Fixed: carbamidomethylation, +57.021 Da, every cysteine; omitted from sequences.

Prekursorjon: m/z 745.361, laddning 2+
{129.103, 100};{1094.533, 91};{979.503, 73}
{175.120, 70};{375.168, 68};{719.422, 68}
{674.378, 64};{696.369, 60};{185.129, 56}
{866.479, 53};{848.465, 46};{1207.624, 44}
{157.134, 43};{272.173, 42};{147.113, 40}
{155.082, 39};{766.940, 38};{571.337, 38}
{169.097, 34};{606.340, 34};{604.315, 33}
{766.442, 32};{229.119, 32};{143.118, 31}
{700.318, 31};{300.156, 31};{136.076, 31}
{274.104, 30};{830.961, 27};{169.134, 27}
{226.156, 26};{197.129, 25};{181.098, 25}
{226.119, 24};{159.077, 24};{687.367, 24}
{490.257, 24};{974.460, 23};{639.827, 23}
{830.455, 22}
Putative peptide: LALDMEIS[Phospho]AYRK (confidence 0.99)
Formula: C62H105N16O22PS; Calculated mass: 1488.7048 Da; Precursor neutral mass: 1488.707 Da
Identified fragments:
| m/z | ion |
|---|---|
| 147.113 | y1 |
| 185.129 | b2 |
| 129.103 | y1-H2O |
| 606.340 | y5-H3PO4 |
| 719.422 | y6-H3PO4 |
| 848.465 | y7-H3PO4 |
| 979.503 | y8-H3PO4 |
| 490.257 | y8-H3PO4++ |
| 1094.533 | y9-H3PO4 |
| 1207.624 | y10-H3PO4 |
| 604.315 | y10-H3PO4++ |
| 639.827 | y11-H3PO4++ |
| 157.134 | a2 |
| 696.369 | prec-H3PO4++ |
| 229.119 | int. LD |
| 300.156 | int. ALD |
| 136.076 | imm Y |

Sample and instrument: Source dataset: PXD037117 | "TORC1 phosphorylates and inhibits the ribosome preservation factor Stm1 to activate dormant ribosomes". Organisms in this study: Saccharomyces cerevisiae and Homo sapiens. Sample details: extract: phosphopeptides (Fe(III)-IMAC enrichment). The mass spectrometer was Orbitrap Fusion Lumos.